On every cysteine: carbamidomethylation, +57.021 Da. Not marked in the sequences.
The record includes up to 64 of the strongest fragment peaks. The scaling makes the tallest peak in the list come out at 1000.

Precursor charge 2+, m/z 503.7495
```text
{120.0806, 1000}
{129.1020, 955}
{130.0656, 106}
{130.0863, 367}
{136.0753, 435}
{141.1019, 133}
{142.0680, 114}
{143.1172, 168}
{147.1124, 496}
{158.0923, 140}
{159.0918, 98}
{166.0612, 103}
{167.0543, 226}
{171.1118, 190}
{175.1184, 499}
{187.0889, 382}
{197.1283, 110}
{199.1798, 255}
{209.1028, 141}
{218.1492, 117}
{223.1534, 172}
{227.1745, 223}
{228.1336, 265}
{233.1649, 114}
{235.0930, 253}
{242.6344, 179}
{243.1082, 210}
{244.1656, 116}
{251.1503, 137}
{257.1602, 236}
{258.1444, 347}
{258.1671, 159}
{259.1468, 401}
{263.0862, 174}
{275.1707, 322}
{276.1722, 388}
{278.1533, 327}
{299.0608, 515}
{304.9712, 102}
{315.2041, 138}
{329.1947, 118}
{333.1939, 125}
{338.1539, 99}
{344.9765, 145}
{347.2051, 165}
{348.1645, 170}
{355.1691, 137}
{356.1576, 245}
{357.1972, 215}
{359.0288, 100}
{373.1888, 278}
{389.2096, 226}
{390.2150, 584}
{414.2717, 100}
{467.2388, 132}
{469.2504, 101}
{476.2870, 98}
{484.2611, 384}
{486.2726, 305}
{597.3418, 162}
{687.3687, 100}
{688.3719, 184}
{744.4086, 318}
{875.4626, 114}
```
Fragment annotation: 175.1184 y1 +R | 347.2051 y3 +AT | 484.2611 y4 +H | 242.6344 y4 2+ | 597.3418 y5 +I | 744.4086 y6 +F | 875.4626 y7 +M | 263.0862 b2 +MM | 158.0923 y1-NH3 | 329.1947 y3-H2O | 467.2388 y4-NH3 | 235.0930 a2 | 120.0806 immonium F
Sequence: MMFIHATR
Confidence: 99%
Mods: none; Chemical formula: C44H71N13O10S2; Theoretical neutral mass: 1005.4888 Da; Matched intensity: 24%; Cleavages seen: 6 of 7; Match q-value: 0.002; Protein match: F-box only protein 38 (Fbxo38, Q8BMI0); Location: 954-961; Residues whose order the peaks leave open: A6-T7

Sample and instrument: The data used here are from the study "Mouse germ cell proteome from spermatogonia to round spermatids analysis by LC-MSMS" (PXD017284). This one is from Mus musculus. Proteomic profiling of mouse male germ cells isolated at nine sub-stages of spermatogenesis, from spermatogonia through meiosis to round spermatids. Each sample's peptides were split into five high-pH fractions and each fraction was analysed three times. The sample: material: male germ cells; fraction: fraction 5. Enzyme: trypsin. The peptide ions were fragmented by HCD; the mass spectrometer was Q Exactive HF.